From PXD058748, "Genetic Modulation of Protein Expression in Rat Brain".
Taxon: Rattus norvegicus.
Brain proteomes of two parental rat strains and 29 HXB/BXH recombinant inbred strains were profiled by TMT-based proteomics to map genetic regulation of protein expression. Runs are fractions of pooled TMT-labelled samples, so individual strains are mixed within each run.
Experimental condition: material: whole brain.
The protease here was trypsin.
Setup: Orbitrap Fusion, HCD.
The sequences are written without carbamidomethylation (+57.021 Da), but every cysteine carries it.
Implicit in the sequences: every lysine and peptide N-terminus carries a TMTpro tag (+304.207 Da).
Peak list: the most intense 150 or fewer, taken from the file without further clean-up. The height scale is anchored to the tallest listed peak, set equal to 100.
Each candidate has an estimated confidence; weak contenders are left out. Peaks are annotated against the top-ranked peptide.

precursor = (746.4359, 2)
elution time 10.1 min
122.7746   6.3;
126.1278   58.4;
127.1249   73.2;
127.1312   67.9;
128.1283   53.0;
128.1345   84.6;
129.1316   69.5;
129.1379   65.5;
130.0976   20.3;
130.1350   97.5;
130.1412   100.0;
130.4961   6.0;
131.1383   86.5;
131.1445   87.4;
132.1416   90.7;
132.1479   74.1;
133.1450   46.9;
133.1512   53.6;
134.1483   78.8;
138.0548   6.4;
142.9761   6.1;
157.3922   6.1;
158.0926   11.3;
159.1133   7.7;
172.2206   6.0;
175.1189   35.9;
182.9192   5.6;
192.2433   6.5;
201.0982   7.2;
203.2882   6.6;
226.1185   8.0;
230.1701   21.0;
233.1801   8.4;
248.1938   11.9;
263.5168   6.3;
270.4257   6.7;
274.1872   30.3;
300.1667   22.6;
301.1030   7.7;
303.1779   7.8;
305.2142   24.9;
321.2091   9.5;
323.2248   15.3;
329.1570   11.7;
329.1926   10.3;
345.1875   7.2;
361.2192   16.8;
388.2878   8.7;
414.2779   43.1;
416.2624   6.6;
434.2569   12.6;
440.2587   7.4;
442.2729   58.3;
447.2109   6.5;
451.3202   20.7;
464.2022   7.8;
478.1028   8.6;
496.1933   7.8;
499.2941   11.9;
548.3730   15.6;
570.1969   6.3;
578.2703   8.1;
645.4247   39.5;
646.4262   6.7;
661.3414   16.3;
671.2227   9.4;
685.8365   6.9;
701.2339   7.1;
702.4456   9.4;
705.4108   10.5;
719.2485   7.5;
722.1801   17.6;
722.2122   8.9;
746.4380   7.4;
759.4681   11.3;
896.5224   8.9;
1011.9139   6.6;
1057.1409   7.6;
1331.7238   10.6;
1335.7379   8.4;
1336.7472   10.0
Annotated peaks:
reporter ion: 126.13
reporter ion: 127.12
reporter ion: 127.13
reporter ion: 128.13
reporter ion: 128.13
reporter ion: 129.13
reporter ion: 129.14
reporter ion: 130.14
reporter ion: 130.14
reporter ion: 131.14
reporter ion: 131.14
reporter ion: 132.14
reporter ion: 132.15
reporter ion: 133.15
reporter ion: 133.15
reporter ion: 134.15
cleaved tag: 305.21
a1: 414.28
b1: 442.27
y1: 451.32
b2: 499.29
y2: 548.37
y3: 645.42
y3 13C: 646.43
y4: 702.45
prec++: 746.44
y5: 759.47
y6: 896.52
Best hit: HGPHGGPPK (almost certain)
Molecular formula: C55[13C]14H108N16[15N]4O16 | Monoisotopic mass: 1490.8603 Da | Matched intensity: 73% | Bond coverage: 8 of 8 | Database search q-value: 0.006 | Source protein: IQ motif and SEC7 domain-containing protein 1 (Iqsec1, A0A0G2JUG7) | Neutral mass: 1490.857 Da | Order not fixed by the main ion series: none